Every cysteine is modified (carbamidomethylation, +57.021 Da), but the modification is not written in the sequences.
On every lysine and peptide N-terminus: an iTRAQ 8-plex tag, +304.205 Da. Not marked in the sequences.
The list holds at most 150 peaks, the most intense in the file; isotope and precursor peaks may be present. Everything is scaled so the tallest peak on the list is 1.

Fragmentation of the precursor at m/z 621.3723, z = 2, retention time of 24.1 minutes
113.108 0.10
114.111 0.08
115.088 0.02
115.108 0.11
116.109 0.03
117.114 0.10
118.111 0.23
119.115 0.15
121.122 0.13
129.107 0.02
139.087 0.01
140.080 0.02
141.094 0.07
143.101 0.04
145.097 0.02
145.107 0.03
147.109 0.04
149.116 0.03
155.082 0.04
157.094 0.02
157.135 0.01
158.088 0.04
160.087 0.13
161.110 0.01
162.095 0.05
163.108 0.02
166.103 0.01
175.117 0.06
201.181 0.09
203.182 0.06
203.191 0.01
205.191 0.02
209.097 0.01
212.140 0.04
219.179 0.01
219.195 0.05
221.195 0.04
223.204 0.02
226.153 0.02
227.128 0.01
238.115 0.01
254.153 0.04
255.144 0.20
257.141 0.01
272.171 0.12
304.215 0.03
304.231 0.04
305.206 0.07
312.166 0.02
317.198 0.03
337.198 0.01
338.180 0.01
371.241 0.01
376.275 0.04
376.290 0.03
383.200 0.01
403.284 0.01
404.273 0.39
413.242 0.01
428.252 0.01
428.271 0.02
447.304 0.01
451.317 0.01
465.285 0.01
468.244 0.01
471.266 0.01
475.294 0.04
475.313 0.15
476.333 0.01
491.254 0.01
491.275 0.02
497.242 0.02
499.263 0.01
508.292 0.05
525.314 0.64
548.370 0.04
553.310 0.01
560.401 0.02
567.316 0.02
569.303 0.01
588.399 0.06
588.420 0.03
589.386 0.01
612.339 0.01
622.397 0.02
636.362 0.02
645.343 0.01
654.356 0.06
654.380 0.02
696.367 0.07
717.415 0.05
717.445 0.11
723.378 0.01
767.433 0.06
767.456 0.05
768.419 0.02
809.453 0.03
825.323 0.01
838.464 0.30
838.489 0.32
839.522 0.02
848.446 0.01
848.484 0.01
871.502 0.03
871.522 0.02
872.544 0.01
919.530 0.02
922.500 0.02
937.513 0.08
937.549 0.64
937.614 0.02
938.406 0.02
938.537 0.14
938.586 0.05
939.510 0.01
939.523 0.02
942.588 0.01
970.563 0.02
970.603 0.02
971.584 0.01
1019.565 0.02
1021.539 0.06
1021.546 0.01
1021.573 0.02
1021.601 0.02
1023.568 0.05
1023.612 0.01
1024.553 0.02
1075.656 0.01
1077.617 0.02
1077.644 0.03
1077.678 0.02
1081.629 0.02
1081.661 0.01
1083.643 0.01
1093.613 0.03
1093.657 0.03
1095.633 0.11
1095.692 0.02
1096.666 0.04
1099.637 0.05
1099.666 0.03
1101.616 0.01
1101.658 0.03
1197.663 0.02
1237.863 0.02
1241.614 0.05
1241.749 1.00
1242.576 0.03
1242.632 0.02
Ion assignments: {"175.12": "y1 +R", "272.17": "y2 +P", "371.24": "y3 +V", "525.31": "y5 +PG", "654.36": "y6 +E", "767.43": "y7 +I", "838.49": "y8 +A", "404.27": "b1 +V", "475.31": "b2 +A", "588.40": "b3 +I", "717.45": "b4 +E", "871.52": "b6 +PG", "970.60": "b7 +V", "255.14": "y2-NH3", "508.29": "y5-NH3", "376.29": "a1", "560.40": "a3", "942.59": "a7", "1241.75": "precursor", "113.11": "reporter", "114.11": "reporter", "115.11": "reporter", "116.11": "reporter", "117.11": "reporter", "118.11": "reporter", "119.12": "reporter", "121.12": "reporter"}
Leading candidate: VAIEPGVPR
ID confidence: confident, 99%
Modifications: only the fixed ones
Theoretical neutral mass: 1240.7446 Da
Mass error: -11.7 ppm
Intensity explained: 50%
Backbone bonds with an ion: 7 of 8
Taxon: Mus musculus
Measured neutral mass: 1240.730 Da
Order not shown by the fragments: P5-G6

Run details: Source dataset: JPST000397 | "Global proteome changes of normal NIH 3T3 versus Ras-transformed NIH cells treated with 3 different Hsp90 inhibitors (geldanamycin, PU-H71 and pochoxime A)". The biological material was derived from Mus musculus. Recorded for this sample: material: cultured fibroblast cells; time: 24 h treatment; medium: DMEM with 10% fetal bovine serum; mixed in run: normal NIH-3T3 and Ras-transformed NIH-3T3 cells treated with vehicle (DMSO), geldanamycin, PU-H71 or pochoxime A. Digest: trypsin. The peptides were measured on TripleTOF 5600.